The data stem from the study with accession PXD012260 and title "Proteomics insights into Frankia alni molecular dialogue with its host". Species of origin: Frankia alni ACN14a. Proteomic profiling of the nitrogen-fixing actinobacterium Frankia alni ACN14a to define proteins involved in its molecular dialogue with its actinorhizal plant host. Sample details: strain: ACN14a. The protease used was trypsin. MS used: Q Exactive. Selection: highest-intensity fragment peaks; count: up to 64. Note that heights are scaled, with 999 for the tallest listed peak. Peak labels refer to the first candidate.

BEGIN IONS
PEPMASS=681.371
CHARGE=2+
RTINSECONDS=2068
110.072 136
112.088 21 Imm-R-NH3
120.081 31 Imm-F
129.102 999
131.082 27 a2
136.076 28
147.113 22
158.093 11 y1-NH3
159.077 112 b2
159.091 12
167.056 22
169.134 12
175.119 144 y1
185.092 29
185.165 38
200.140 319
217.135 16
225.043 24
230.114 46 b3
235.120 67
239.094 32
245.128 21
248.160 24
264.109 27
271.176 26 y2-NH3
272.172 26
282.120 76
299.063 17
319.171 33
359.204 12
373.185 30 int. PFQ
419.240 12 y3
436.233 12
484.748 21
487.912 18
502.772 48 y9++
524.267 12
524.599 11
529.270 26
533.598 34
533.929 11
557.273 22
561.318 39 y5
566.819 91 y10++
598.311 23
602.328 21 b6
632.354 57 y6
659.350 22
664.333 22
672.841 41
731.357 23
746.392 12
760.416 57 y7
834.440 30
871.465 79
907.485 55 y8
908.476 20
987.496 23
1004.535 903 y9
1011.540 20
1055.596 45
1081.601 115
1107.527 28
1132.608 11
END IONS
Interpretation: SAAKPFQAAAMLR
P(correct): 0.99
Alternatives: none
Modifications: none; Elemental formula: C60H100N18O16S; Monoisotopic mass: 1360.7285 Da; Matched intensity: 39%; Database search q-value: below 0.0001; From protein: Asparaginase (FRAAL0720, Q0RSR6); Protein positions: 56-68; Organism: Frankia alni